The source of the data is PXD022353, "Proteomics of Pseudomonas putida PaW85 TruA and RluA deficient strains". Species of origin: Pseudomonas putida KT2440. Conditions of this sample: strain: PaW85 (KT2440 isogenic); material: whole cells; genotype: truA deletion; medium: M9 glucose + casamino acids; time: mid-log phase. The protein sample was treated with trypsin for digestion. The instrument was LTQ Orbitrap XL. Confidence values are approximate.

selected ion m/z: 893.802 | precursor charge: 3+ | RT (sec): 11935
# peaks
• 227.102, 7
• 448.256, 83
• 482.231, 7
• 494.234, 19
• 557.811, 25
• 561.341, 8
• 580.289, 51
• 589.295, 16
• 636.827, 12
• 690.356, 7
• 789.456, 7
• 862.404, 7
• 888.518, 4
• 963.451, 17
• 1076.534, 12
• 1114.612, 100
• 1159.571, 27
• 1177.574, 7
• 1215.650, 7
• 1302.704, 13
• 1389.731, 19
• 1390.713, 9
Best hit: DIHGAPVGDTLTLSSTPEVEVLPGFK 0.99
Modified residues: none
Theoretical neutral mass: 2678.3803 Da
Intensity explained: 98%
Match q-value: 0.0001
Protein: Elongation factor 4 (lepA, Q88MY7)
Species: Pseudomonas putida
Stretches of unproven order: D1-A5, P6-V7, G8-D9, P17-E18, E20-V21, P23-K26
What each peak is:
- 227.102: int PE
- 448.256: y4+
- 482.231: b10++
- 494.234: b5+
- 557.811: y10++
- 561.341: y5+
- 580.289: b12-H2O++
- 589.295: b12++
- 636.827: b13-H2O++
- 690.356: b7+
- 789.456: y7+
- 862.404: b9+
- 888.518: y8+
- 963.451: b10+
- 1076.534: b11+
- 1114.612: y10+
- 1159.571: b12-H2O+
- 1177.574: b12+
- 1215.650: y11+
- 1302.704: y12+
- 1389.731: y13+